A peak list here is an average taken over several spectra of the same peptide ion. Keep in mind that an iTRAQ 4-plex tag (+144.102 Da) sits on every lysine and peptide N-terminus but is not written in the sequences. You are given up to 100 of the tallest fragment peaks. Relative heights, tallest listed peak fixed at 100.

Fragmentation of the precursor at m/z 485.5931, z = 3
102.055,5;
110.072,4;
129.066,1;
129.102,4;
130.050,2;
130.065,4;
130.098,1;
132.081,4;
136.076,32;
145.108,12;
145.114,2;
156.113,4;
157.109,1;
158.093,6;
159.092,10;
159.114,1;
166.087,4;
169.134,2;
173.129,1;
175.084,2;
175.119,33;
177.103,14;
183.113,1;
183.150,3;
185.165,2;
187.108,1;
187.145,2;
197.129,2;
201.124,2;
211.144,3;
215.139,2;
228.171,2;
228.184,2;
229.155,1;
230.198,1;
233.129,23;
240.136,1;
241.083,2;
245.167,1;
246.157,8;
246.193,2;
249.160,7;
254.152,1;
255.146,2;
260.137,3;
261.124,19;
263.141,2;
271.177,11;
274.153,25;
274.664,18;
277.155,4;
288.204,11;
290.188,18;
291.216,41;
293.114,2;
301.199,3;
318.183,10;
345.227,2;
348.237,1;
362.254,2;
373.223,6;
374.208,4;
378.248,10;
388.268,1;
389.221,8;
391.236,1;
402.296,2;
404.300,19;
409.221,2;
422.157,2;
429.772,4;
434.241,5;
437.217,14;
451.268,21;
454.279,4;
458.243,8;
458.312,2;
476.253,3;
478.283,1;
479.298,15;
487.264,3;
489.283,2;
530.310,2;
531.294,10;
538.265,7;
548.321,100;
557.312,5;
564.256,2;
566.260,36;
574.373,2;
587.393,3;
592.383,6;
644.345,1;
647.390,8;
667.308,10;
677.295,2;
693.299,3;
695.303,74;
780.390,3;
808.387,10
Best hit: EYEEIVPYLR [confident, 99%]
Modified residues: only the fixed ones
Monoisotopic mass: 1453.7575 Da
Protein match: Aminopeptidase P (APP, A0A144A2H0)
Position in protein: 411-420
Species: Plasmodium falciparum
Residues whose order the peaks leave open: none
Ion assignments:
548.321: y4
695.303: b4
566.260: b3
175.119: y1
136.076: imm. Y
274.153: b1
233.129: internal PY-CO
451.268: y3
261.124: internal PY
274.664: y4²⁺
437.217: b2
145.108: intact tag
288.204: y2
271.177: y2-NH3
531.294: y4-NH3
667.308: a4
808.387: b5
246.157: a1
647.390: y5
538.265: a3
249.160: internal YL-CO
158.093: y1-NH3
434.241: y3-NH3
102.055: imm. E
374.208: internal PYL
277.155: internal YL
780.390: a5
409.221: a2
197.129: internal VP
677.295: b4-H2O
530.310: y4-H2O
422.157: internal YEE
293.114: internal YE
169.134: internal VP-CO
157.109: y1-H2O

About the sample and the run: The sample derives from Plasmodium falciparum. The method of fragmentation was HCD.